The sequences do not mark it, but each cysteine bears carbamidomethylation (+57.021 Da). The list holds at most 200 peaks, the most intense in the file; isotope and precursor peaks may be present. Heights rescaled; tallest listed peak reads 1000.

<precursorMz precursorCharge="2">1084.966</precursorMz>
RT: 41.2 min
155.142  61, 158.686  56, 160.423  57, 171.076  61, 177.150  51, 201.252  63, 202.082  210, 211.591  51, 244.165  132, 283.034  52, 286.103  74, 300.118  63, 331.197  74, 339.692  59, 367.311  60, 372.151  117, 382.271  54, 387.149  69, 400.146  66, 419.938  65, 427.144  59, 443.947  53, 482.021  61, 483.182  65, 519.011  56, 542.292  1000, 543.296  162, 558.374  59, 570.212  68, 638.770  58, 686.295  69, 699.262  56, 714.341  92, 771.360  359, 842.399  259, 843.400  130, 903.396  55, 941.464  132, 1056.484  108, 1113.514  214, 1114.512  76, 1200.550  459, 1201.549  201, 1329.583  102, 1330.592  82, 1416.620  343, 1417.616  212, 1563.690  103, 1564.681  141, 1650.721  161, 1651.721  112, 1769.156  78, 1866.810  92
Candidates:
#1 NSTSESFSESGDVAGGDPNSPK (very high)
Modifications: none
Chemical formula: C87H133N25O40
Calculated monoisotopic mass: 2167.9142 Da
Species: Sparus aurata
Observed mass: 2167.917 Da
Explained peaks:
* 202.082 = b2
* 244.165 = y2
* 286.103 = b3-NH3
* 331.197 = y3
* 372.151 = b4-H2O
* 542.292 = y5
* 543.296 = y5 13C
* 714.341 = y7
* 771.360 = y8
* 842.399 = y9
* 843.400 = y9 13C
* 941.464 = y10
* 1056.484 = y11
* 1113.514 = y12
* 1114.512 = y12 13C
* 1200.550 = y13
* 1201.549 = y13 13C
* 1329.583 = y14
* 1330.592 = y14 13C
* 1416.620 = y15
* 1417.616 = y15 13C
* 1563.690 = y16
* 1564.681 = y16 13C
* 1650.721 = y17
* 1651.721 = y17 13C
* 1866.810 = y19

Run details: Source organism: Sparus aurata. Sample details: material: liver; trial: overcrowding; time: 54 days. Enzyme: trypsin. Spectra from Q Exactive.